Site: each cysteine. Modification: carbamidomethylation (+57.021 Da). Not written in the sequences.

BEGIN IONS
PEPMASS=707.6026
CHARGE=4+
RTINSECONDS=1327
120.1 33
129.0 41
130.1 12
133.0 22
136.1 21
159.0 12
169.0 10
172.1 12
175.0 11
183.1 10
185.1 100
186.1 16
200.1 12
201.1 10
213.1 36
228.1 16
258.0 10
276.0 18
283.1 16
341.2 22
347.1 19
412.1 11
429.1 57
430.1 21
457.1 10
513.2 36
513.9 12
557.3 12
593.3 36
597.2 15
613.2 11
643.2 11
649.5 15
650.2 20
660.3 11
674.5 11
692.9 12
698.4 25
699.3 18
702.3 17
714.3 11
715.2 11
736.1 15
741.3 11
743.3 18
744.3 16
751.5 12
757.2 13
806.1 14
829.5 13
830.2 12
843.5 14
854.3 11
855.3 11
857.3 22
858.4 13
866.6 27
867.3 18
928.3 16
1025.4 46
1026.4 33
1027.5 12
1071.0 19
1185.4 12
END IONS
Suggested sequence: LVQAFQYTDKYGEVCPANWKPGQK
Est. probability: 99%
Mods: only the fixed ones
Calculated monoisotopic mass: 2826.3799 Da
Matched intensity: 54%
Bond coverage: 13 of 23
Observed mass: 2826.381 Da
Residues the ladder does not order: L1-V2, Y7-Y11, G12-V14, P21-K24
Peak identities:
a2: 185.1
y4: 429.1
y9: 1025.4
y1-H2O: 129.0
y9(2+): 513.2
y10(2+): 593.3
b2: 213.1
y9 M+1: 1026.4
Imm-F: 120.1
y7: 857.3
b3: 341.2
y4 M+1: 430.1
Imm-Y: 136.1
y18(2+): 1071.0
y6: 743.3
y8: 928.3
y13(2+): 736.1
y7 M+1: 858.4
y19(3+): 757.2
y5: 557.3
Imm-W: 159.0
y10: 1185.4
b4: 412.1
y2-NH3: 258.0

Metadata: The study covers Drosophila melanogaster and Homo sapiens. Experimental condition: strain: S2. The protease used was trypsin. What were the spectra measured on? Orbitrap Fusion. Fragment masses are of low resolution, good to about 0.5 m/z.